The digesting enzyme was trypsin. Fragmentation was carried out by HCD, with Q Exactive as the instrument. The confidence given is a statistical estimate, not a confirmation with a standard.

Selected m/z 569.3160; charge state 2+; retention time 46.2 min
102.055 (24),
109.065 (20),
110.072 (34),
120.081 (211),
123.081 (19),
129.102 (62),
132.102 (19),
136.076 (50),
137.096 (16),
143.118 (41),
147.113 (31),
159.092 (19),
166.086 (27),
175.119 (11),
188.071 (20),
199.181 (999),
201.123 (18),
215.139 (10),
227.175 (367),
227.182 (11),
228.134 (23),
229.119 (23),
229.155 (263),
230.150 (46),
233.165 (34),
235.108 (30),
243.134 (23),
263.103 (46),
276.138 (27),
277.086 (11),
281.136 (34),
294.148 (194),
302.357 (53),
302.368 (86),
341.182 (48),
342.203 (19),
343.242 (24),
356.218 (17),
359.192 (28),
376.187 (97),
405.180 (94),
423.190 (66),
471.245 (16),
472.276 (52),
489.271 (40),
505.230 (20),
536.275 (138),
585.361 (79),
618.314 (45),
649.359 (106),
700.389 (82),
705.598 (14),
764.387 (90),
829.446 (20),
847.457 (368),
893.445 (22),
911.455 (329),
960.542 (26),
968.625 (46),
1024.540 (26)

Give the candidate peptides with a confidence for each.
  LIFDILEM(+15.99)K (confident)

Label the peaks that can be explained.
y1 (147.11); y2 (294.15); y3 (423.19); y4 (536.28); y5 (649.36); y6 (764.39); y7 (911.46); y8 (1024.54); b2 (227.18); b4 (489.27); y1-H2O (129.10); y2-CH4SO (230.15); y2-H2O (276.14); y3-CH4SO (359.19); y3-H2O (405.18); y4-CH4SO (472.28); y5-CH4SO (585.36); y6-CH4SO (700.39); y7-CH4SO (847.46); y7-H2O (893.45); y8-CH4SO (960.54); a2 (199.18); int. DI-CO (201.12); int. LE-CO (215.14); int. DI (229.12); int. FD-CO (235.11); int. LE (243.13); int. FD (263.10); int. EM(+15.99) (277.09); int. DIL (342.20); int. ILE (356.22); int. IFD (376.19); int. DILE (471.25); immonium E (102.06); immonium F (120.08)

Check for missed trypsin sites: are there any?
No.

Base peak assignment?
m/z 199.181, ion a2, the first 2 residues (LI), charge 1+, minus CO.